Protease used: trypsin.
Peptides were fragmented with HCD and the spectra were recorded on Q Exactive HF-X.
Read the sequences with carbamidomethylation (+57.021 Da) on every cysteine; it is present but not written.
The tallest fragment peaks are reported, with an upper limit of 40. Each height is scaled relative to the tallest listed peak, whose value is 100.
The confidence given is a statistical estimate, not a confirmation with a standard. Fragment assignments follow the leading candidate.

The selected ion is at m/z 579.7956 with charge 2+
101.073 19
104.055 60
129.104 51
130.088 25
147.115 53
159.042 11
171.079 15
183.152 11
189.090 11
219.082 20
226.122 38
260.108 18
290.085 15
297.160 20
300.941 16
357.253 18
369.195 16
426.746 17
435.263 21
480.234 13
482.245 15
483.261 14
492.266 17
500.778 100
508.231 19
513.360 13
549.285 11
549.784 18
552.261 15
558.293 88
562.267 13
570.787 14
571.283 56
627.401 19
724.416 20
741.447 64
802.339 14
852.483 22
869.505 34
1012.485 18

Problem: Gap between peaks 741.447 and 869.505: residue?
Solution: It works out to 128.058, which fits glutamine (Q) (residue mass 128.059).

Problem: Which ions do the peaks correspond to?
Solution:
101.073  imm. Q
104.055  imm. M
129.104  y1-18
130.088  y1-17
147.115  y1
159.042  b1
260.108  internal MQ
290.085  b2
357.253  y3
426.746  y7-17^2+
435.263  y7^2+
492.266  y8-17^2+
500.778  y8^2+
513.360  y4
570.787  p-18^2+
571.283  p-17^2+
627.401  y5
724.416  y6-17
741.447  y6
802.339  b6
852.483  y7-17
869.505  y7
1012.485  b8

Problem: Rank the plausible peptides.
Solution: {"(+43.01)-DMQNNRPIK": "highly likely"}